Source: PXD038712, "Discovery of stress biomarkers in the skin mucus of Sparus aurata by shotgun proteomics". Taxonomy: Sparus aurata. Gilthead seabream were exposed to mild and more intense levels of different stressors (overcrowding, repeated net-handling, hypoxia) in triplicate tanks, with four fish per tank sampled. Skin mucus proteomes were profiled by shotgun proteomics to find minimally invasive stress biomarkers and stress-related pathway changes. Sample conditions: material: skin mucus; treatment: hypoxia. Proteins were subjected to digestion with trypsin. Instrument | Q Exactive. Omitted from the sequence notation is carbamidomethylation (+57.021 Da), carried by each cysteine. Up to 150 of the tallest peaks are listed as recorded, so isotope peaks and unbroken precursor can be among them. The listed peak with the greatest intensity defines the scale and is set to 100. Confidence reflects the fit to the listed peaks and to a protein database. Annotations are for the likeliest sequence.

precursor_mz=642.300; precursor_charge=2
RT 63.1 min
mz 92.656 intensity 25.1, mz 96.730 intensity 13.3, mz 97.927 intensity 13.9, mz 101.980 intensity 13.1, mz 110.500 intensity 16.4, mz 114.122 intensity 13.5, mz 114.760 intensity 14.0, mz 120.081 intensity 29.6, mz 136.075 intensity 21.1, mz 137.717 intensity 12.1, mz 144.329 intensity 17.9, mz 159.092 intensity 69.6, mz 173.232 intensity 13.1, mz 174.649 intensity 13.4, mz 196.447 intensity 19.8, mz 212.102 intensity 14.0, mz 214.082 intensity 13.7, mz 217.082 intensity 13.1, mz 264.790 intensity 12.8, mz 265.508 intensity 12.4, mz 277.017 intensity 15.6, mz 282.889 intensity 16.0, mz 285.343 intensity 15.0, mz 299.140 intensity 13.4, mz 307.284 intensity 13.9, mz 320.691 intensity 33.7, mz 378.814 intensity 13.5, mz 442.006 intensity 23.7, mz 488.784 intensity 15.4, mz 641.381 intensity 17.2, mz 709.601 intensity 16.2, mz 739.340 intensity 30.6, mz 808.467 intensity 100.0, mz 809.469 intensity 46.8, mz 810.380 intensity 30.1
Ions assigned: imm(F) 120.081, b3-H2O 214.082, y6 739.340, y7 810.380
Rank 1: SGSELACFDAVK 0.60
Measured neutral mass: 1282.585 Da